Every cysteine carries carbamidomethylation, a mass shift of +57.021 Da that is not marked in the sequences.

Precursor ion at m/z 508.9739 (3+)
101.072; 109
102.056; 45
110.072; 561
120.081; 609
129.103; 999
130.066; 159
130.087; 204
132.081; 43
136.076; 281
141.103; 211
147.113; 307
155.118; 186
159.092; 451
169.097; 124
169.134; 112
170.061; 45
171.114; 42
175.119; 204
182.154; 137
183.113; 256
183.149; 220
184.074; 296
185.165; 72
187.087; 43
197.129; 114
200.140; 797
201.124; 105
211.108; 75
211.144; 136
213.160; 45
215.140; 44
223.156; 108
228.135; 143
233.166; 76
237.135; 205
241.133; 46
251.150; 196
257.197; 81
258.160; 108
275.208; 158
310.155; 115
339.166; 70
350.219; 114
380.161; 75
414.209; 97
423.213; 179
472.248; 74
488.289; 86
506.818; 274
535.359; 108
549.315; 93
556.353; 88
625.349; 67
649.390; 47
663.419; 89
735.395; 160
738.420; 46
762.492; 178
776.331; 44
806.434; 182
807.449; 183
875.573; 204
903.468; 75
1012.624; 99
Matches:
#1 NLWVHLVQFLKK [confident]
Share of listed intensity explained: 61% | Backbone bonds with an ion: 9 of 11 | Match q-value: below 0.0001 | From protein: DEAD/DEAH box RNA helicase (NCU01857, Q7SHE9) | Species: Neurospora crassa | Residues whose order the peaks leave open: N1-L2, F9-L10
Fragment matches:
101.072; 109 <immonium Q>
102.056; 45 <?>
110.072; 561 <immonium H>
120.081; 609 <immonium F>
129.103; 999 <y1-H2O>
130.066; 159 <?>
130.087; 204 <y1-NH3>
132.081; 43 <?>
136.076; 281 <?>
141.103; 211 <?>
147.113; 307 <y1>
155.118; 186 <?>
159.092; 451 <immonium W>
169.097; 124 <?>
169.134; 112 <?>
170.061; 45 <?>
171.114; 42 <?>
175.119; 204 <?>
182.154; 137 <?>
183.113; 256 <?>
183.149; 220 <?>
184.074; 296 <?>
185.165; 72 <int(LV-CO)>
187.087; 43 <?>
197.129; 114 <?>
200.140; 797 <a2>
201.124; 105 <?>
211.108; 75 <b2-NH3>
211.144; 136 <?>
213.160; 45 <int(LV)>
215.140; 44 <?>
223.156; 108 <int(HL-CO)>
228.135; 143 <b2>
233.166; 76 <?>
237.135; 205 <int(VH)>
241.133; 46 <?>
251.150; 196 <int(HL)>
257.197; 81 <y2-H2O>
258.160; 108 <?>
275.208; 158 <y2>
310.155; 115 <?>
339.166; 70 <?>
350.219; 114 <int(VHL)>
380.161; 75 <?>
414.209; 97 <b3>
423.213; 179 <int(WVH)>
472.248; 74 <?>
488.289; 86 <int(LVQF)>
506.818; 274 <y8^2>
535.359; 108 <y4>
549.315; 93 <?>
556.353; 88 <y9^2>
625.349; 67 <?>
649.390; 47 <y10^2>
663.419; 89 <y5>
735.395; 160 <?>
738.420; 46 <?>
762.492; 178 <y6>
776.331; 44 <?>
806.434; 182 <?>
807.449; 183 <?>
875.573; 204 <y7>
903.468; 75 <?>
1012.624; 99 <y8>

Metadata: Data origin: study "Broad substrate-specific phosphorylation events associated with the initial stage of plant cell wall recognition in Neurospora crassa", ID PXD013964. Taxonomy: Neurospora crassa. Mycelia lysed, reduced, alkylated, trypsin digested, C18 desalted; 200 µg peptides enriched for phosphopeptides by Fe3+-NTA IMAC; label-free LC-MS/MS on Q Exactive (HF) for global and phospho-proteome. Experimental condition: strain: FGSC 2489; genotype: wild type; medium: Vogel's salts, pre-grown on 2% sucrose; treatment: cellobiose; dose: 0.5%; time: 2 minute. The protein sample was treated with trypsin for digestion.